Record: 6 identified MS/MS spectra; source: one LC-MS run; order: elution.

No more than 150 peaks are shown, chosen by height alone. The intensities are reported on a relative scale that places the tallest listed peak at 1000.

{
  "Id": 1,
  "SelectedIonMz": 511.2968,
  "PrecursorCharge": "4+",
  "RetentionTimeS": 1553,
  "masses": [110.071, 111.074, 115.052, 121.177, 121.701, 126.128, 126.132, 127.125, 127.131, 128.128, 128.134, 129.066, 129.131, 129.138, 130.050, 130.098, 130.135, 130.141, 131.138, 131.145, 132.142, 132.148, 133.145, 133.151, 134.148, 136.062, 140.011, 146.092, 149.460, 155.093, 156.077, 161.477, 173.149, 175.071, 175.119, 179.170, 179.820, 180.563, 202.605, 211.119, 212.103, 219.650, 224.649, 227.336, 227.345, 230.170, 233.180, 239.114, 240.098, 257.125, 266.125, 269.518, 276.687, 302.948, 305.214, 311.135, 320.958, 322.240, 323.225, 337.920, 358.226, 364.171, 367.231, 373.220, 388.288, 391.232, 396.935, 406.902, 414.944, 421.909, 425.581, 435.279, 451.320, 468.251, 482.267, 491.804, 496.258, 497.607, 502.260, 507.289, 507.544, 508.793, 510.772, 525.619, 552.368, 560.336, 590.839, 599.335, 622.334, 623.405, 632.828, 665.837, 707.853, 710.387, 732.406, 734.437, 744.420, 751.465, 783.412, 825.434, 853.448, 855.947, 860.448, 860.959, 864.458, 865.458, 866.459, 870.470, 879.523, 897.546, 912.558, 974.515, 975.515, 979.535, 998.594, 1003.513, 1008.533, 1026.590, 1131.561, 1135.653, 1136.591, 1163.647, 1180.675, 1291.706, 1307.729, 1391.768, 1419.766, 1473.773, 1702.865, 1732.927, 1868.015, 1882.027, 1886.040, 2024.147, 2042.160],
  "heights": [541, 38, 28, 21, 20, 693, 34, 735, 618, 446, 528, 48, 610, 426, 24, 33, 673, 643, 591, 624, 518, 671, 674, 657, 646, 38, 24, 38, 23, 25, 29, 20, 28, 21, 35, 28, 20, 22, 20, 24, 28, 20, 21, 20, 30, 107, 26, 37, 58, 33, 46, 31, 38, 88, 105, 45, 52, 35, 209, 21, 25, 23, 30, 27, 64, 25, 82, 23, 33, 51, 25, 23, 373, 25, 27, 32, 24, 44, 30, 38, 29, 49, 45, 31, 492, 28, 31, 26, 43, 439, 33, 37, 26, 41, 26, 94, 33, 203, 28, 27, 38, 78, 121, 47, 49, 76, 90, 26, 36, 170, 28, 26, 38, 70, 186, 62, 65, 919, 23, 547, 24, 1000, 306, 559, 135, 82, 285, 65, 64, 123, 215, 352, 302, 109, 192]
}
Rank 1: [TMTpro]-C[Carbamidomethyl]K[TMTpro]EHQQATK[TMTpro] - almost certain
Fragment ions: 110.071 -> imm H; 111.074 -> imm H iso1; 126.128 -> tag reporter; 126.132 -> tag reporter; 127.125 -> tag reporter; 127.131 -> tag reporter; 128.128 -> tag reporter; 128.134 -> tag reporter; 129.131 -> tag reporter; 129.138 -> tag reporter; 130.135 -> tag reporter; 130.141 -> tag reporter; 131.138 -> tag reporter; 131.145 -> tag reporter; 132.142 -> tag reporter; 132.148 -> tag reporter; 133.145 -> tag reporter; 133.151 -> tag reporter; 134.148 -> tag reporter; 257.125 -> internal-QQ; 266.125 -> internal-HQ; 276.687 -> y2++; 305.214 -> cleaved tag; 367.231 -> y4-H2O++; 451.320 -> y1; 497.607 -> b7+++; 508.793 -> y6++; 552.368 -> y2; 623.405 -> y3; 710.387 -> b6++; 734.437 -> y4-NH3; 751.465 -> y4; 879.523 -> y5; 897.546 -> b2; 998.594 -> a3; 1026.590 -> b3; 1135.653 -> a4; 1163.647 -> b4; 1291.706 -> b5; 1391.768 -> a6; 1419.766 -> b6; 1473.773 -> b7-NH3; 2042.160 -> precursor

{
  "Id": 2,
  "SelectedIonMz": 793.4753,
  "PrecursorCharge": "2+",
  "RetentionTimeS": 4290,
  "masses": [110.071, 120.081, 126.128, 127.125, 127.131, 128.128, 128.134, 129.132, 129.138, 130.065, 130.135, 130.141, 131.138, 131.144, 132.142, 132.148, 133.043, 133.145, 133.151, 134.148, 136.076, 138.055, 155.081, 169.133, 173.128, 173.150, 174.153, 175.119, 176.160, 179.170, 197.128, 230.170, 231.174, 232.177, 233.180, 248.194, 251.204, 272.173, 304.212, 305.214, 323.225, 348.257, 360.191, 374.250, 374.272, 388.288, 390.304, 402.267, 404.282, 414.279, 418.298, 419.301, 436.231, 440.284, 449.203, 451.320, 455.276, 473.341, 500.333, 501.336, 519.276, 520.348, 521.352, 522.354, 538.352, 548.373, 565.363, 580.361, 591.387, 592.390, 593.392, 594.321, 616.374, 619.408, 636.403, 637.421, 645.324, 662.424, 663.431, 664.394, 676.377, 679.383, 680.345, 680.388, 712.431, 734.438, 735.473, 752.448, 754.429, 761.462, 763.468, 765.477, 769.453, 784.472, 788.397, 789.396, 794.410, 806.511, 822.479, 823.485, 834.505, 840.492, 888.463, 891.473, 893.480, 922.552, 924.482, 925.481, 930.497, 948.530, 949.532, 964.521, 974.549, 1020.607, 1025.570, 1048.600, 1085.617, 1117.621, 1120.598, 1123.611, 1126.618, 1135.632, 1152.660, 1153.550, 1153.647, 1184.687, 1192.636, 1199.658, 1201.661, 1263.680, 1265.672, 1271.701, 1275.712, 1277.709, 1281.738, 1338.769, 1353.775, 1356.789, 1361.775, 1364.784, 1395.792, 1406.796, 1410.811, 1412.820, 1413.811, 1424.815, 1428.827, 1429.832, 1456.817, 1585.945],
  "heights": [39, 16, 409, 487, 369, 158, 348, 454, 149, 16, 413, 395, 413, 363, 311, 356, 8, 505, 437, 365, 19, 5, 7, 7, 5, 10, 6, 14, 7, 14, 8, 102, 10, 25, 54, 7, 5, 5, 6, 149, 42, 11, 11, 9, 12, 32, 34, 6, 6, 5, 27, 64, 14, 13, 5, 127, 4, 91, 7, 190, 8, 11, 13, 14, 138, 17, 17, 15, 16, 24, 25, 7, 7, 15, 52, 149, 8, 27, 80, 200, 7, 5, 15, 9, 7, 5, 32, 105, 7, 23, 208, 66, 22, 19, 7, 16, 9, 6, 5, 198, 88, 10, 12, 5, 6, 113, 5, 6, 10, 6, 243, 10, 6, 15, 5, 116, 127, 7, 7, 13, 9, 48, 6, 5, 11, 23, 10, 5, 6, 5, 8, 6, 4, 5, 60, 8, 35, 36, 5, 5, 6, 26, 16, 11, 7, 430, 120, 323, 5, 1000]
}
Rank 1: [TMTpro]-PVYVADVSK[TMTpro] - almost certain
Fragment ions: 126.128 -> tag reporter; 127.125 -> tag reporter; 127.131 -> tag reporter; 128.128 -> tag reporter; 128.134 -> tag reporter; 129.132 -> tag reporter; 129.138 -> tag reporter; 130.135 -> tag reporter; 130.141 -> tag reporter; 131.138 -> tag reporter; 131.144 -> tag reporter; 132.142 -> tag reporter; 132.148 -> tag reporter; 133.145 -> tag reporter; 133.151 -> tag reporter; 134.148 -> tag reporter; 136.076 -> imm Y; 305.214 -> cleaved tag; 374.272 -> a1; 402.267 -> b1; 449.203 -> internal-YVAD; 451.320 -> y1; 473.341 -> a2; 501.336 -> b2; 538.352 -> y2; 619.408 -> y3-H2O; 636.403 -> a3; 637.421 -> y3; 664.394 -> b3; 734.438 -> y4-H2O; 735.473 -> a4; 752.448 -> y4; 763.468 -> b4; 784.472 -> precursor-H2O++; 806.511 -> a5; 823.485 -> y5; 834.505 -> b5; 922.552 -> y6; 949.532 -> b6; 1020.607 -> a7; 1048.600 -> b7; 1085.617 -> y7; 1117.621 -> b8-H2O; 1135.632 -> b8; 1184.687 -> y8; 1585.945 -> precursor

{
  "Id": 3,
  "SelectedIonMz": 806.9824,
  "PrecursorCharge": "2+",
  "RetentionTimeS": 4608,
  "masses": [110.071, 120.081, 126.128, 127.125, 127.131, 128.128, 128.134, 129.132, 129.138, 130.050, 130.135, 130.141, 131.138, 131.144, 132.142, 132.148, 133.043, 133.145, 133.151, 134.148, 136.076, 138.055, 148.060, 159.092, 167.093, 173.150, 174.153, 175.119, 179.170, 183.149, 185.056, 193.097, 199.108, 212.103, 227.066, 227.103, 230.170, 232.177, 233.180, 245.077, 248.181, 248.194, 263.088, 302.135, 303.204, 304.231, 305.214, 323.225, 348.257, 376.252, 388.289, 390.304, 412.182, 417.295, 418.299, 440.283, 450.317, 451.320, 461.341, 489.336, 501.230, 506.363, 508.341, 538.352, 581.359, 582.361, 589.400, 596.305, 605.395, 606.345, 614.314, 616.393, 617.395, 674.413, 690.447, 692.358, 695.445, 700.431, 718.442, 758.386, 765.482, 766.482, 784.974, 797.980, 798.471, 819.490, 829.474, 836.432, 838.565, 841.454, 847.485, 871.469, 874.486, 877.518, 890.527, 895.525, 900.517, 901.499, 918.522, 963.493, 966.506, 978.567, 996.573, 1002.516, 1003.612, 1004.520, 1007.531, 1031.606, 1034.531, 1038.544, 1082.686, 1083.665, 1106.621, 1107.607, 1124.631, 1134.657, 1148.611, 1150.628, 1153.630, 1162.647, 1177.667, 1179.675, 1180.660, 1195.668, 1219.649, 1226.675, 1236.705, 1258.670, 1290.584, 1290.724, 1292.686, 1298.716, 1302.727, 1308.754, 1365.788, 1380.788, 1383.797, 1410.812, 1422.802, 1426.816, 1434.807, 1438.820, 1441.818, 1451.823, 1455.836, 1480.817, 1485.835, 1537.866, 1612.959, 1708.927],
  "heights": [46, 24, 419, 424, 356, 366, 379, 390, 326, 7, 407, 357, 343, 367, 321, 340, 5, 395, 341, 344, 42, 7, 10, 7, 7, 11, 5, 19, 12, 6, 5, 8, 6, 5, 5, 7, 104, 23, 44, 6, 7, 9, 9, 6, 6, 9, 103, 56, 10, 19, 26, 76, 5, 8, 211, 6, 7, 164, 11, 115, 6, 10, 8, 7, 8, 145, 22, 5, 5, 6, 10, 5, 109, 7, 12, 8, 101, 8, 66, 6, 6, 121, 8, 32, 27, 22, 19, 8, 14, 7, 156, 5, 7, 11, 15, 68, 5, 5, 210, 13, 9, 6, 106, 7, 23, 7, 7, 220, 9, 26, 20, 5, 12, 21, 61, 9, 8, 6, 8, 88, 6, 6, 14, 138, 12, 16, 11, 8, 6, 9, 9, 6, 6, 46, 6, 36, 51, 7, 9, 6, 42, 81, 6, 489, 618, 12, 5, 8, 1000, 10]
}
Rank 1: [TMTpro]-LAQTEALMK[TMTpro] - almost certain
Fragment ions: 126.128 -> tag reporter; 127.125 -> tag reporter; 127.131 -> tag reporter; 128.128 -> tag reporter; 128.134 -> tag reporter; 129.132 -> tag reporter; 129.138 -> tag reporter; 130.135 -> tag reporter; 130.141 -> tag reporter; 131.138 -> tag reporter; 131.144 -> tag reporter; 132.142 -> tag reporter; 132.148 -> tag reporter; 133.145 -> tag reporter; 133.151 -> tag reporter; 134.148 -> tag reporter; 302.135 -> internal-TEA; 305.214 -> cleaved tag; 390.304 -> a1; 418.299 -> b1; 451.320 -> y1; 461.341 -> a2; 489.336 -> b2; 582.361 -> y2; 589.400 -> a3; 617.395 -> b3; 690.447 -> a4; 695.445 -> y3; 700.431 -> b4-H2O; 718.442 -> b4; 766.482 -> y4; 797.980 -> precursor-H2O++; 798.471 -> precursor-NH3++; 819.490 -> a5; 829.474 -> b5-H2O; 847.485 -> b5; 877.518 -> y5-H2O; 890.527 -> a6; 895.525 -> y5; 900.517 -> b6-H2O; 901.499 -> b6-NH3; 918.522 -> b6; 978.567 -> y6-H2O; 996.573 -> y6; 1003.612 -> a7; 1031.606 -> b7; 1106.621 -> y7-H2O; 1107.607 -> y7-NH3; 1124.631 -> y7; 1134.657 -> a8; 1162.647 -> b8; 1177.667 -> y8-H2O; 1195.668 -> y8; 1612.959 -> precursor

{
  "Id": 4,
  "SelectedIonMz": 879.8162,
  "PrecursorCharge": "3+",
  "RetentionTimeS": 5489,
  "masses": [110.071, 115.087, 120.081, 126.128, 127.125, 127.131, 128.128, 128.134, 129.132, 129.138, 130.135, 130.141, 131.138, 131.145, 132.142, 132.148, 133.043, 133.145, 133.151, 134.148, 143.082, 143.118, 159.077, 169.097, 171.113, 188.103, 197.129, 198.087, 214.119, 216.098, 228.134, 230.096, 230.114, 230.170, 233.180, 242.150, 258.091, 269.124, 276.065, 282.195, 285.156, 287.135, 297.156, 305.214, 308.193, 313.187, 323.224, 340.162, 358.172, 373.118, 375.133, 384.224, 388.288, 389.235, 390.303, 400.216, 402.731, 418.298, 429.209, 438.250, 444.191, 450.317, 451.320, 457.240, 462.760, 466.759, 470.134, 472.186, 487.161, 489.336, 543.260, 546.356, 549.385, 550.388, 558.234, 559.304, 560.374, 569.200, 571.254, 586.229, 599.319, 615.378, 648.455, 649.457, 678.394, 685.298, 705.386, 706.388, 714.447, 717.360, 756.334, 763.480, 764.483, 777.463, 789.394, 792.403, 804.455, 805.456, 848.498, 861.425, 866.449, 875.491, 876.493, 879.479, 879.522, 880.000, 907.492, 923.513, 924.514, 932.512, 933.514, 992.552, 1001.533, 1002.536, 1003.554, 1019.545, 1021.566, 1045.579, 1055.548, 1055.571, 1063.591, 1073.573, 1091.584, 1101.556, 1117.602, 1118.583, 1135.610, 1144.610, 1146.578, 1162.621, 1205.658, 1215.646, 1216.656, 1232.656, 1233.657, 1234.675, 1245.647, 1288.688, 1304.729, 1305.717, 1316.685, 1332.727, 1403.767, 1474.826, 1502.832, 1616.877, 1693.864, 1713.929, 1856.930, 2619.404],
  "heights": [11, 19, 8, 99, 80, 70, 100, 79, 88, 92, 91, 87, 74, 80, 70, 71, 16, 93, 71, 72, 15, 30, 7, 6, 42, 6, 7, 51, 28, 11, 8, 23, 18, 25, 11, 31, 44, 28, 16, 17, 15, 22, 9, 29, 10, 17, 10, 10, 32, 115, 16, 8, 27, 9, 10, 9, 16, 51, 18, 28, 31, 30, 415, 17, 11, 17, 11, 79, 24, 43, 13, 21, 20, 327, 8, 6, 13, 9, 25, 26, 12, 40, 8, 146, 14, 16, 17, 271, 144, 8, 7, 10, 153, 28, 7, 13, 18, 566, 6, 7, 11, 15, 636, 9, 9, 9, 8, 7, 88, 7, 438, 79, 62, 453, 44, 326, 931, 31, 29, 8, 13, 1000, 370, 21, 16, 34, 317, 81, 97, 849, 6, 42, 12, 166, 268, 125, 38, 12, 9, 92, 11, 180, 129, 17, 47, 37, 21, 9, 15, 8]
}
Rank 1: [TMTpro]-LAGC[Carbamidomethyl]VAGSAAAVAVNPC[Carbamidomethyl]DVVK[TMTpro] - almost certain
Fragment ions: 115.087 -> internal-AA-CO; 126.128 -> tag reporter; 127.125 -> tag reporter; 127.131 -> tag reporter; 128.128 -> tag reporter; 128.134 -> tag reporter; 129.132 -> tag reporter; 129.138 -> tag reporter; 130.135 -> tag reporter; 130.141 -> tag reporter; 131.138 -> tag reporter; 131.145 -> tag reporter; 132.142 -> tag reporter; 132.148 -> tag reporter; 133.043 -> imm C(cam); 133.145 -> tag reporter; 133.151 -> tag reporter; 134.148 -> tag reporter; 143.082 -> internal-AA; 143.118 -> internal-VA-CO; 159.077 -> internal-SA; 171.113 -> internal-VA; 198.087 -> internal-AGS-H2O; 214.119 -> internal-VN; 216.098 -> internal-AGS; 228.134 -> internal-VAG; 230.096 -> internal-PC[Carbamidomethyl]-CO; 230.114 -> internal-SAA; 242.150 -> internal-AAV; 258.091 -> internal-PC[Carbamidomethyl]; 276.065 -> internal-C[Carbamidomethyl]D; 285.156 -> internal-AVN; 287.135 -> internal-AGSA; 305.214 -> cleaved tag; 313.187 -> internal-AAAV; 373.118 -> internal-PC[Carbamidomethyl]D; 375.133 -> internal-C[Carbamidomethyl]DV; 384.224 -> internal-VAVN; 390.303 -> a1; 418.298 -> b1; 451.320 -> y1; 462.760 -> y5++; 472.186 -> internal-PC[Carbamidomethyl]DV; 487.161 -> internal-NPC[Carbamidomethyl]D; 489.336 -> b2; 546.356 -> b3; 550.388 -> y2; 559.304 -> y7-H2O++; 571.254 -> internal-PC[Carbamidomethyl]DVV; 649.457 -> y3; 678.394 -> a4; 706.388 -> b4; 764.483 -> y4; 777.463 -> a5; 805.456 -> b5; 848.498 -> a6; 876.493 -> b6; 907.492 -> y5-NH3; 924.514 -> y5; 933.514 -> b7; 1002.536 -> b8-H2O; 1003.554 -> y6-H2O; 1021.566 -> y6; 1063.591 -> a9; 1073.573 -> b9-H2O; 1091.584 -> b9; 1117.602 -> y7-H2O; 1118.583 -> y7-NH3; 1135.610 -> y7; 1144.610 -> b10-H2O; 1162.621 -> b10; 1205.658 -> a11; 1215.646 -> b11-H2O; 1216.656 -> b11-H2O iso1; 1233.657 -> b11; 1288.688 -> y9-NH3; 1304.729 -> a12; 1305.717 -> y9; 1332.727 -> b12; 1403.767 -> b13; 1502.832 -> b14; 1616.877 -> b15; 1713.929 -> b16; 1856.930 -> b17-NH3

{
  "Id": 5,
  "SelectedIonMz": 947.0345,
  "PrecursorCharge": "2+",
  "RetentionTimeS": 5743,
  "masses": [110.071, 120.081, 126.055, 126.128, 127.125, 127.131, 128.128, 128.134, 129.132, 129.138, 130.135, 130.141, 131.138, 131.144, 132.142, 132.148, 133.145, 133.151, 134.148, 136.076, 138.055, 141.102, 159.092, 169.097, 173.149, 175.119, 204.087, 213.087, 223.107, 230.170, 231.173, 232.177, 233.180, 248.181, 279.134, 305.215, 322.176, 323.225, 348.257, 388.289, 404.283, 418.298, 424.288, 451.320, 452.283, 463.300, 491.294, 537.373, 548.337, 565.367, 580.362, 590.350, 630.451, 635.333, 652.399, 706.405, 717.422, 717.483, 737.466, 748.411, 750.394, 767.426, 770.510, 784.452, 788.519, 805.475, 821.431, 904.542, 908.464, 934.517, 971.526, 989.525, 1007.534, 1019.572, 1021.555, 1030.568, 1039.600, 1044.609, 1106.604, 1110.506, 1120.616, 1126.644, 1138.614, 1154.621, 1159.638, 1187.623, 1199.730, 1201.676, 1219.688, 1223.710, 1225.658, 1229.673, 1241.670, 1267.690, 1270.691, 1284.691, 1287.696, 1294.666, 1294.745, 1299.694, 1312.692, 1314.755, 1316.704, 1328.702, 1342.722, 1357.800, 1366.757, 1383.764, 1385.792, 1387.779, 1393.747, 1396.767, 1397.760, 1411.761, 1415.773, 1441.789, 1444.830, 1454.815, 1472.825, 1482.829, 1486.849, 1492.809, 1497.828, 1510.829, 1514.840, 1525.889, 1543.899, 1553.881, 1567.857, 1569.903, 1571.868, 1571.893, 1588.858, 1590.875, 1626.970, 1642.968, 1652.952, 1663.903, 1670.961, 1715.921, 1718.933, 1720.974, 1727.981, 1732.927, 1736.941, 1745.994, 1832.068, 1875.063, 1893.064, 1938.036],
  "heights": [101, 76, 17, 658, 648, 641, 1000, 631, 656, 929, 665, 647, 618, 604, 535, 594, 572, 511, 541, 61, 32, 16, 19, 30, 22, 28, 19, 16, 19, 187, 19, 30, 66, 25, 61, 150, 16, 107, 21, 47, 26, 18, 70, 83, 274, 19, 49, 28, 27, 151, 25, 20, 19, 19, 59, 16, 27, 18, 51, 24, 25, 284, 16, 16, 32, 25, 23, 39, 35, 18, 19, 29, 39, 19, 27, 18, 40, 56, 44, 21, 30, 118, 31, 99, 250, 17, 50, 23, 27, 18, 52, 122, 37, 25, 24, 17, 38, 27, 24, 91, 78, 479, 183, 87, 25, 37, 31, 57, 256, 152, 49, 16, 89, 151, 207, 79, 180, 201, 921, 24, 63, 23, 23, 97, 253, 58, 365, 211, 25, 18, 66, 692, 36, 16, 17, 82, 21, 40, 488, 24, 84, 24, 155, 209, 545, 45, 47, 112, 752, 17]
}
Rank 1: [TMTpro]-FISDK[TMTpro]DASVVGF - almost certain
Fragment ions: 120.081 -> imm F; 126.128 -> tag reporter; 127.125 -> tag reporter; 127.131 -> tag reporter; 128.128 -> tag reporter; 128.134 -> tag reporter; 129.132 -> tag reporter; 129.138 -> tag reporter; 130.135 -> tag reporter; 130.141 -> tag reporter; 131.138 -> tag reporter; 131.144 -> tag reporter; 132.142 -> tag reporter; 132.148 -> tag reporter; 133.145 -> tag reporter; 133.151 -> tag reporter; 134.148 -> tag reporter; 223.107 -> y2; 305.215 -> cleaved tag; 322.176 -> y3; 424.288 -> a1; 452.283 -> b1; 537.373 -> a2; 548.337 -> internal-DK[TMTpro]; 565.367 -> b2; 652.399 -> b3; 706.405 -> internal-K[TMTpro]DAS; 750.394 -> internal-SDK[TMTpro]D; 767.426 -> b4; 1126.644 -> y8; 1199.730 -> b5; 1241.670 -> y9; 1314.755 -> b6; 1328.702 -> y10; 1357.800 -> a7; 1385.792 -> b7; 1441.789 -> y11; 1444.830 -> a8; 1454.815 -> b8-H2O; 1472.825 -> b8; 1543.899 -> a9; 1553.881 -> b9-H2O; 1571.893 -> b9; 1642.968 -> a10; 1652.952 -> b10-H2O; 1670.961 -> b10; 1727.981 -> b11; 1893.064 -> precursor

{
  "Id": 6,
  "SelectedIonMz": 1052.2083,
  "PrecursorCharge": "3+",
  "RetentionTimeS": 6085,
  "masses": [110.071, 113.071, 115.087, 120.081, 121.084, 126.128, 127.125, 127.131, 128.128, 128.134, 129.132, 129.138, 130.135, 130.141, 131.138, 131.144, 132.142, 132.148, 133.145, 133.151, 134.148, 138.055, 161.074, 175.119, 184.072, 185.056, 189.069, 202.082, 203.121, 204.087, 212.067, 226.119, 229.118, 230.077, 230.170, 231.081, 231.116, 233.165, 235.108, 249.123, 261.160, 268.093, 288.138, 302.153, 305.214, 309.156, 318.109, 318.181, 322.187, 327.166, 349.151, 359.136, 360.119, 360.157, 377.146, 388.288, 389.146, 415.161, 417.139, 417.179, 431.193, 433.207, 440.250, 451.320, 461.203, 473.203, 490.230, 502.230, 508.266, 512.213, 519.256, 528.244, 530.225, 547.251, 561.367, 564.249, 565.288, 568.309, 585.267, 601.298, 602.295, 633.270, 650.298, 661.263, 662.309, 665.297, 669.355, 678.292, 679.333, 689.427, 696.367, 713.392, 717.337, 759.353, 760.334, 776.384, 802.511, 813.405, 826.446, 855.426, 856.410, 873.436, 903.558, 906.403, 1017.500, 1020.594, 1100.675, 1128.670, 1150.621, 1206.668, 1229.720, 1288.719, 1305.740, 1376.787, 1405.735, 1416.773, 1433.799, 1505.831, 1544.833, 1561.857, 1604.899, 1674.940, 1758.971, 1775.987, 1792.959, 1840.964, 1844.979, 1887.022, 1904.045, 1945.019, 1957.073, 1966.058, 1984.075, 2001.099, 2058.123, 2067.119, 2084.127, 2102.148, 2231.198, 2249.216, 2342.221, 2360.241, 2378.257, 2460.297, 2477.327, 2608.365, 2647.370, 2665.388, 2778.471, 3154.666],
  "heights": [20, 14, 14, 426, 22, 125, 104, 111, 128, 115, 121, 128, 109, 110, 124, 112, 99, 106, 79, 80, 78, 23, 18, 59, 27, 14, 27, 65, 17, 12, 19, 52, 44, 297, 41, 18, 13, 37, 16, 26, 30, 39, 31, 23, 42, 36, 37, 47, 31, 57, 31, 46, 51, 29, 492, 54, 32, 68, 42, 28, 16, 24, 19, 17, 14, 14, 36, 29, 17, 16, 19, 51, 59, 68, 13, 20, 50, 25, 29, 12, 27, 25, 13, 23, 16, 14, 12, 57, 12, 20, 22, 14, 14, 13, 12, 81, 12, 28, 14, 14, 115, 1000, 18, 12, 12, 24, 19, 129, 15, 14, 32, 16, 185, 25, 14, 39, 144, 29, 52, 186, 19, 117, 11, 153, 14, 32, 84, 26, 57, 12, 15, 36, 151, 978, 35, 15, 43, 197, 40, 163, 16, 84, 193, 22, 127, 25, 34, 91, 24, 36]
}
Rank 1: NDFLGMVEFTPQTLQQK[TMTpro]PPNGWFR - almost certain
Fragment ions: 120.081 -> imm F; 121.084 -> imm F iso1; 126.128 -> tag reporter; 127.125 -> tag reporter; 127.131 -> tag reporter; 128.128 -> tag reporter; 128.134 -> tag reporter; 129.132 -> tag reporter; 129.138 -> tag reporter; 130.135 -> tag reporter; 130.141 -> tag reporter; 131.138 -> tag reporter; 131.144 -> tag reporter; 132.142 -> tag reporter; 132.148 -> tag reporter; 133.145 -> tag reporter; 133.151 -> tag reporter; 134.148 -> tag reporter; 161.074 -> internal-GM-CO; 175.119 -> y1; 189.069 -> internal-GM; 202.082 -> a2; 203.121 -> internal-MV-CO; 212.067 -> b2-H2O; 226.119 -> internal-PQ; 229.118 -> internal-VE; 230.077 -> b2; 231.081 -> b2 iso1; 231.116 -> internal-MV; 233.165 -> internal-FL-CO; 249.123 -> internal-FT; 261.160 -> internal-FL; 288.138 -> internal-GMV; 302.153 -> internal-LGM; 305.214 -> cleaved tag; 309.156 -> internal-PPN; 318.181 -> internal-FLG; 322.187 -> y2; 327.166 -> internal-TPQ; 349.151 -> a3; 359.136 -> b3-H2O; 360.119 -> b3-NH3; 360.157 -> internal-MVE; 377.146 -> b3; 417.179 -> internal-GMVE; 433.207 -> internal-DFLG; 440.250 -> internal-PQTL; 473.203 -> b4-NH3; 490.230 -> b4; 508.266 -> y3; 519.256 -> a5; 530.225 -> b5-NH3; 547.251 -> b5; 561.367 -> internal-QK[TMTpro]; 565.288 -> y4; 568.309 -> internal-PQTLQ; 650.298 -> a6; 661.263 -> b6-NH3; 662.309 -> y5-NH3; 678.292 -> b6; 679.333 -> y5; 689.427 -> internal-QQK[TMTpro]; 696.367 -> internal-PQTLQQ; 759.353 -> b7-H2O; 760.334 -> b7-NH3; 776.384 -> y6; 802.511 -> internal-LQQK[TMTpro]; 856.410 -> y7-NH3; 873.436 -> y7; 906.403 -> b8; 1288.719 -> y8-NH3; 1305.740 -> y8; 1416.773 -> y9-NH3; 1433.799 -> y9; 1544.833 -> y10-NH3; 1561.857 -> y10; 1674.940 -> y11; 1758.971 -> y12-NH3; 1775.987 -> y12; 1887.022 -> y13-NH3; 1904.045 -> y13; 1984.075 -> y14-NH3; 2001.099 -> y14; 2084.127 -> y15-H2O; 2102.148 -> y15; 2231.198 -> y16-H2O; 2249.216 -> y16; 2360.241 -> y17-H2O; 2378.257 -> y17; 2460.297 -> y18-NH3; 2477.327 -> y18; 2608.365 -> y19; 2647.370 -> b21; 2665.388 -> y20; 2778.471 -> y21

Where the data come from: Taxonomy: Rattus norvegicus. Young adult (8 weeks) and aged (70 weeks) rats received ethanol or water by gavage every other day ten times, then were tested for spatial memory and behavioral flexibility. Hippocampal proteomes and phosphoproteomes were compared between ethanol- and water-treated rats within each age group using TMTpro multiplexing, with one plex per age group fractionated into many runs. Conditions of this sample: material: hippocampus; time: young adult (8 weeks old at start); tmt mix: ethanol gavage and water gavage rats; fraction: 8. Digestion was done with trypsin. Measurements were performed with Q Exactive HF as the instrument.